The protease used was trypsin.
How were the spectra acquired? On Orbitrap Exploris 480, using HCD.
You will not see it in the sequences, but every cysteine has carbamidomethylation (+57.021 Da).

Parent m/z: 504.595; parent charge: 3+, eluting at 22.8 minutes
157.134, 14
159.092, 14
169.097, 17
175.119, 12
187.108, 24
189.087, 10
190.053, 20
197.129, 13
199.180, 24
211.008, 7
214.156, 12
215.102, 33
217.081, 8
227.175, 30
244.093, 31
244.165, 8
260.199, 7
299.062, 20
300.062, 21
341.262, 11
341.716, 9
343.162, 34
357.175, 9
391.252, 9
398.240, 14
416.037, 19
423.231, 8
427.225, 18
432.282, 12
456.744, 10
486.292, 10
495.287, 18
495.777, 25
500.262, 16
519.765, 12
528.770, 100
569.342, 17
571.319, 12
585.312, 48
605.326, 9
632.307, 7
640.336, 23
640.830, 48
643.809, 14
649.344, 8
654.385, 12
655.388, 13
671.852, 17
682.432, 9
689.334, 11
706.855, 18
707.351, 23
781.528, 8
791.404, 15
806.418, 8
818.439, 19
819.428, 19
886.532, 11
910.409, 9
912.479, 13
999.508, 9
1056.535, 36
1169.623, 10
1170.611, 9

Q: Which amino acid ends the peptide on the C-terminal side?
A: K, that is, lysine.

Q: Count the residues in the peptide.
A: A total of 14 residues.

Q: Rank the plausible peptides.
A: VDQLGSDDIHTALK
Probability correct: 99%

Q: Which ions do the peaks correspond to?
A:
ion	m/z
a2	187.11
b2	215.10
internal-DQ	244.09
y2	260.20
y6++	341.72
b3	343.16
internal-DQL	357.18
y4	432.28
y8++	456.74
y9++	500.26
y10-H2O++	519.77
y10++	528.77
y5	569.34
y11++	585.31
y12-H2O++	640.34
y12-NH3++	640.83
y12++	649.34
y6	682.43
y13++	706.86
y13++ isotope	707.35
y8	912.48
y9	999.51
y10	1056.54
y11	1169.62

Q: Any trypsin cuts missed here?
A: No missed sites.

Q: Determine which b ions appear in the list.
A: b2 and b3.

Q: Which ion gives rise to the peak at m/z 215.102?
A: That's b2 at m/z 215.102, in other words the first 2 residues (VD), charge 1+.

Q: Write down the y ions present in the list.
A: y2, y4, y5, y6, y8, y9, y10, y11, y12 and y13.